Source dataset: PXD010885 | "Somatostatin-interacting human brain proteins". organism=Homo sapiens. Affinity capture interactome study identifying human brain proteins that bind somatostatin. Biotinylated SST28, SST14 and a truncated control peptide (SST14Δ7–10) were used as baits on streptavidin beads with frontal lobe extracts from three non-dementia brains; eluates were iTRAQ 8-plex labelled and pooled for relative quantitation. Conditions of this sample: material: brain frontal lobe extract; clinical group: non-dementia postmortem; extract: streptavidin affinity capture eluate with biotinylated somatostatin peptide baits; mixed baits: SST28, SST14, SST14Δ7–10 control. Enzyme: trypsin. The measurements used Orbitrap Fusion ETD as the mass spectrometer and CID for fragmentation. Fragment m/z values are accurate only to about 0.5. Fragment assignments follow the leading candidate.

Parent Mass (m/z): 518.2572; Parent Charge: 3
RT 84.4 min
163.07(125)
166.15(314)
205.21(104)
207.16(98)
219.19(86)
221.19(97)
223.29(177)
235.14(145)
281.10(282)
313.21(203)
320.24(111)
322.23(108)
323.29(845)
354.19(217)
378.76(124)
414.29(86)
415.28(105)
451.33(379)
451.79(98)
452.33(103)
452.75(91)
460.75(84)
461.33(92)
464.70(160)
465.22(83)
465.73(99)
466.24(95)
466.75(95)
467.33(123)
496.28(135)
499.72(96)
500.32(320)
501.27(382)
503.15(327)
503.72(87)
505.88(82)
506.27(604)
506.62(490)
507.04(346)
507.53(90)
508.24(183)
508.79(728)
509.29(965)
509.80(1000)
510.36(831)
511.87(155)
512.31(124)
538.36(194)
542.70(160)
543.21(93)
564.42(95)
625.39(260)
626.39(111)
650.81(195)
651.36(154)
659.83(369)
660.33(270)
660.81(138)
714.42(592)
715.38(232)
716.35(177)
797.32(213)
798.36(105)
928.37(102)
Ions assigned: 451.33 [y1 +K[iTRAQ8plex]] | 538.36 [y2 +S] | 625.39 [y3 +S] | 659.83 [y10++] | 235.14 [b2 +AY] | 797.32 [b8] | 928.37 [b9 +M] | 464.70 [b9++] | 207.16 [a2] | 512.31 [parent-H2O+++] | 626.39 [y3 13C] | 798.36 [b8 13C]
ID: AYGGAYDVMSSK[iTRAQ8plex]
ID confidence: fair
Other possibilities: none
Observed mass: 1551.750 Da